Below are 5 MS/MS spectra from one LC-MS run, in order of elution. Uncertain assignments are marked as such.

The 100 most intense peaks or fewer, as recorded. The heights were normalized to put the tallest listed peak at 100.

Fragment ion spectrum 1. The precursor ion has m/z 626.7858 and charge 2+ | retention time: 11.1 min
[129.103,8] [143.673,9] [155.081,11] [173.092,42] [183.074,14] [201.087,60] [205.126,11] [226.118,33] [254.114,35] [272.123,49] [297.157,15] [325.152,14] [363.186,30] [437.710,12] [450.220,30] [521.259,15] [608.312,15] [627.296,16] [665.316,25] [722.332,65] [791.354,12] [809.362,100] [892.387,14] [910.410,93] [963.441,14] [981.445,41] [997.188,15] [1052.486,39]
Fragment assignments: y3 +SEK = 363.186, y4 +S = 450.220, y5 +A = 521.259, y7 +GS = 665.316, y8 +G = 722.332, y9 +S = 809.362, y10 +T = 910.410, y11 +A = 981.445, y12 +A = 1052.486, b2 +EA = 201.087, b3 +A = 272.123, y1-H2O = 129.103, y9-H2O = 791.354, y11-H2O = 963.441, b2-H2O = 183.074, b3-H2O = 254.114, b4-H2O = 325.152, a2 = 173.092
Rank 1: EAAATSGGSASSEK
Match confidence: firm
Could also be: none close
Molecular formula: C48H81N15O24; Monoisotopic mass: 1251.5579 Da; Source protein: Electron transfer flavoprotein subunit alpha, mitochondrial (Etfa, Q99LC5); Stretches of unproven order: E1-A2, G8-S9, S12-K14

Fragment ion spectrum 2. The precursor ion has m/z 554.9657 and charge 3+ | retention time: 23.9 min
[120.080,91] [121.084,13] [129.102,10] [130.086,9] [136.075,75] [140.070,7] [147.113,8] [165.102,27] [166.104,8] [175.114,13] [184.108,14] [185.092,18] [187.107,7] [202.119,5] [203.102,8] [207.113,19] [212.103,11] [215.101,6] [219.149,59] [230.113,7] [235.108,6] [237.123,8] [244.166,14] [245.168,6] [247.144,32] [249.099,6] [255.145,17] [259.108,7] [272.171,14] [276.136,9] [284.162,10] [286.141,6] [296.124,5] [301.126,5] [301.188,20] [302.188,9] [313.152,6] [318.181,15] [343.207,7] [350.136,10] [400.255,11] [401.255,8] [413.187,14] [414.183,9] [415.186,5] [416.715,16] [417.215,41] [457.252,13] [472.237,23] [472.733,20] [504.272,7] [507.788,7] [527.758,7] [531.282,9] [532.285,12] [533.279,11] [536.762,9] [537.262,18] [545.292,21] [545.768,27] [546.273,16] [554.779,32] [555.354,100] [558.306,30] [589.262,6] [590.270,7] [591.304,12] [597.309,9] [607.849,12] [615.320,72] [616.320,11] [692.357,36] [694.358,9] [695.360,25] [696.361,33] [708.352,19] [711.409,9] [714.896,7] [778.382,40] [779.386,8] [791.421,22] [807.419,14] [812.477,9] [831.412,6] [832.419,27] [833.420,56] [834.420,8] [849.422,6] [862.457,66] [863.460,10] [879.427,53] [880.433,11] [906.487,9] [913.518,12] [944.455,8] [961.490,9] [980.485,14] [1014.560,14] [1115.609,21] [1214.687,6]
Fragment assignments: y6 = 812.477, y7 +T = 913.518, y8 +T = 1014.560, y8++ = 507.788, y9 +T = 1115.609, y9++ = 558.306, y10 +V = 1214.687, y10++ = 607.849, y12++ +DV = 714.896, b2 +YA = 235.108, b3 +D = 350.136, a2 = 207.113, immonium Y = 136.075
Rank 1: YADVVTTTTHK[Carbamidomethyl]TLR
Match confidence: fair
Could also be: YADVVTTTTH[Carbamidomethyl]KTLR [speculative]
Too few site-determining ions to place the modification firmly.

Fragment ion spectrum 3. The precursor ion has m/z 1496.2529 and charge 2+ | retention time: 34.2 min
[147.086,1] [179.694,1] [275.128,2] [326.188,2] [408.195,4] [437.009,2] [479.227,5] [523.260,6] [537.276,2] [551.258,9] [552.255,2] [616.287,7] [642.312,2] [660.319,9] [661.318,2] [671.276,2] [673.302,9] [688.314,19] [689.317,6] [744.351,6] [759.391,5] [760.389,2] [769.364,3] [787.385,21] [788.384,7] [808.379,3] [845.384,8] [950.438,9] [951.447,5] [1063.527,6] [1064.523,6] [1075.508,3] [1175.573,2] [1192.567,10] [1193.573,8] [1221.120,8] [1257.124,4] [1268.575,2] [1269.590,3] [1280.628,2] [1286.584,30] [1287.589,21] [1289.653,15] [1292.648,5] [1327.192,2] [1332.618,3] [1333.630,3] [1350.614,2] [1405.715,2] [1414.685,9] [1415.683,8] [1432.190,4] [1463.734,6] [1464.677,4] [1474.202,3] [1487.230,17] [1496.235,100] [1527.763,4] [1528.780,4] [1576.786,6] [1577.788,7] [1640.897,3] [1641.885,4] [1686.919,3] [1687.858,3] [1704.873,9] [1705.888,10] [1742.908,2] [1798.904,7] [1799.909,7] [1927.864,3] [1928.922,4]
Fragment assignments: y3 +C[Carbamidomethyl]TK = 408.195, y4 +A = 479.227, y5 +H = 616.287, y6 +G = 673.302, y7 +A = 744.351, y8 +T = 845.384, y10 +MV = 1075.508, y12 +PN = 1286.584, y13 +K = 1414.685, y14 +L = 1527.763, y17 +GTL = 1798.904, b5 = 551.258, b6 +H = 688.314, b7 +V = 787.385, b8 +Y = 950.438, b9 +L = 1063.527, b10 +E = 1192.567, b12 +GT = 1350.614, b13 +L = 1463.734, b14 +L = 1576.786, b15 +K = 1704.873, y12-H2O = 1268.575, y12-NH3 = 1269.590, y23-NH3++ = 1280.628, b6-NH3 = 671.276, b7-H2O = 769.364, b12-H2O = 1332.618, b15-H2O = 1686.919, b15-NH3 = 1687.858, a5 = 523.260, a6 = 660.319, prec-NH3++ = 1487.230, a6 isotope = 661.318, b6 isotope = 689.317, b7 isotope = 788.384, b8 isotope = 951.447, b9 isotope = 1064.523, b10 isotope = 1193.573, y12 isotope = 1287.589, b12-H2O isotope = 1333.630, y13 isotope = 1415.683, b14 isotope = 1577.788, b15 isotope = 1705.888, y17 isotope = 1799.909
Rank 1: ALNDHHVYLEGTLLKPNMVTAGHAC[Carbamidomethyl]TK as its M+1 isotope
Match confidence: firm
Could also be: none close
Molecular formula: C130H208N38O39S2; Monoisotopic mass: 2989.4902 Da; Source protein: Fructose-bisphosphate aldolase B (Aldob, Q91Y97); Stretches of unproven order: A1-H5, G11-T12, P16-N17, M18-V19, C25-K27

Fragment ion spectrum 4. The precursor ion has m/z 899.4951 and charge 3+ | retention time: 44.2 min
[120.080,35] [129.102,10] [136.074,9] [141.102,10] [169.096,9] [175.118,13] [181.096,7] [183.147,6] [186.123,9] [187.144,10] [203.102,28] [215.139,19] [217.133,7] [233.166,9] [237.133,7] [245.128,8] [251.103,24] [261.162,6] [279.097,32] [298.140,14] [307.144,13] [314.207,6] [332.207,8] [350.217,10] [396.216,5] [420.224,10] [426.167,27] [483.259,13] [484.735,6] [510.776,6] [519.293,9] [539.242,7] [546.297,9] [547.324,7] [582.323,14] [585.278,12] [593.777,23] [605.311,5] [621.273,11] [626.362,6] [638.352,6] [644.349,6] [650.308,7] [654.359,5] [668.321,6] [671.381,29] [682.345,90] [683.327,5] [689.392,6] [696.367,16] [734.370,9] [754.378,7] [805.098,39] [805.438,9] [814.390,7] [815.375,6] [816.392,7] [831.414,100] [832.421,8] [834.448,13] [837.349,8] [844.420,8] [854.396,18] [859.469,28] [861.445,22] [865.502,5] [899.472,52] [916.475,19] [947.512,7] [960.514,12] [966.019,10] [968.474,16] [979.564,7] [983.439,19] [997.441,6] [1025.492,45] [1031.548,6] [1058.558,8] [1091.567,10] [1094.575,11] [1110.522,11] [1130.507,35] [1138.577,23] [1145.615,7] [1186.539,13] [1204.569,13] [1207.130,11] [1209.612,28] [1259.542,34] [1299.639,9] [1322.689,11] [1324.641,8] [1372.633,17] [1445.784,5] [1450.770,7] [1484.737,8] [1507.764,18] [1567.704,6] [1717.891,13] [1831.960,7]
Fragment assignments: y1 +R = 175.118, y6 = 621.273, y7 +L = 734.370, y8 +P = 831.414, y9 +H = 968.474, y9++ = 484.735, y10 +G = 1025.492, y11 +L = 1138.577, y12 +A = 1209.612, y12++ = 605.311, y13 +I = 1322.689, y15 +GA = 1450.770, y16 +G = 1507.764, y16++ = 754.378, y18 +PL = 1717.891, y18++ = 859.469, y19 +N = 1831.960, y19++ = 916.475, y20++ +V = 966.019, y21++ +K[Carbamidomethyl] = 1058.558, y24++ +PAE = 1207.130, y24+++ = 805.098, b8 = 865.502, b9 +N = 979.564, y8-NH3 = 814.390, int PAE = 298.140, int PAEK[Carbamidomethyl]V = 582.323, int PAEK[Carbamidomethyl]VN = 696.367, y24+++ isotope = 805.438, y8 isotope = 832.421
Rank 1: LGIPAEK[Carbamidomethyl]VNPLGGAIALGHPLGC[Carbamidomethyl]TGAR
Match confidence: tentative
Could also be: [Carbamidomethyl]-LGIPAEKVNPLGGAIALGHPLGC[Carbamidomethyl]TGAR [speculative]
Too few site-determining ions to place the modification firmly.

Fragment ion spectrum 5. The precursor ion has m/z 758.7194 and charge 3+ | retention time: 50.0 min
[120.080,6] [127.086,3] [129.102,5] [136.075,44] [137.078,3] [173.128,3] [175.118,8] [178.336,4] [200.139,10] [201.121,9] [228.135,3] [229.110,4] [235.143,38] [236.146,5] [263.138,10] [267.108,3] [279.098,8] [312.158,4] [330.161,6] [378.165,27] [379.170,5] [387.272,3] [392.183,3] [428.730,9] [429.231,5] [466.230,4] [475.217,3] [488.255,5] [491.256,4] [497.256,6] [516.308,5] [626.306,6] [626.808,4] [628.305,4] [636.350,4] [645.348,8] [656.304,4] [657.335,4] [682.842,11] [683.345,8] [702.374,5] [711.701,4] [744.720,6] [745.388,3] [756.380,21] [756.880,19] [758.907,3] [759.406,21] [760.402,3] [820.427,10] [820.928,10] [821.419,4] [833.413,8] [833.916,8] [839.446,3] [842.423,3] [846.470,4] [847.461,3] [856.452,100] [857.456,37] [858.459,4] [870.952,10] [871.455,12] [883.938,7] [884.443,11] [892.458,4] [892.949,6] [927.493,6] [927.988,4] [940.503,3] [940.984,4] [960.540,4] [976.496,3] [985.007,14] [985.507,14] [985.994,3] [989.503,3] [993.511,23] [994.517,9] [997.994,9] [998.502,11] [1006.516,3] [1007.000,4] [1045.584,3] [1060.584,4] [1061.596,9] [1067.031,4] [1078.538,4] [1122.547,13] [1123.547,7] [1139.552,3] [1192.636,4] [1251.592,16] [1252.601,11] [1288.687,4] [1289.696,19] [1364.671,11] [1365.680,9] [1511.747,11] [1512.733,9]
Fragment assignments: y1 +R = 175.118, y3 +VL = 387.272, y4 +E = 516.308, y5 +E = 645.348, y6 +G = 702.374, y8 +PG = 856.452, y8++ = 428.730, y9 +H = 993.511, y9++ = 497.256, y10 +E = 1122.547, y11 +E = 1251.592, y11++ = 626.306, y12 +L = 1364.671, y12++ = 682.842, y13 +F = 1511.747, y13++ = 756.380, y15++ +TK[Carbamyl] = 892.458, y17++ +DL = 1006.516, b2 +VY = 263.138, b3 +D = 378.165, b4 +L = 491.256, y9-NH3 = 976.496, y9-H2O++ = 488.255, y14-NH3++ = 833.413, y15-NH3++ = 883.938, y17-NH3++ = 997.994, b6-H2O = 745.388, a2 = 235.143, int EH = 267.108, int YD = 279.098, int YDL = 392.183, immonium F = 120.080, immonium Y = 136.075, immonium Y isotope = 137.078, a2 isotope = 236.146, b3 isotope = 379.170, y8++ isotope = 429.231, y11++ isotope = 626.808, y12++ isotope = 683.345, y13++ isotope = 756.880, y14-NH3++ isotope = 833.916, y8 isotope = 857.456, y8 2nd isotope = 858.459, y15-NH3++ isotope = 884.443, y9 isotope = 994.517, y17-NH3++ isotope = 998.502, y10 isotope = 1123.547, y11 isotope = 1252.601, y12 isotope = 1365.680
Rank 1: VYDLTK[Carbamyl]FLEEHPGGEEVLR
Match confidence: tentative
Could also be: [Carbamyl]-VYDLTKFLEEHPGGEEVLR [speculative]
Too few site-determining ions to place the modification firmly.

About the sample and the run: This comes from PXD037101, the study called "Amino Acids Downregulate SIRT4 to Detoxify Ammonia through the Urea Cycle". The sample is from Mus musculus. Experimental condition: material: liver; extract: carbamyl-lysine peptide immunoenrichment. Protease for the digest: trypsin. Fragmentation was carried out by HCD, with Orbitrap Fusion Lumos as the instrument.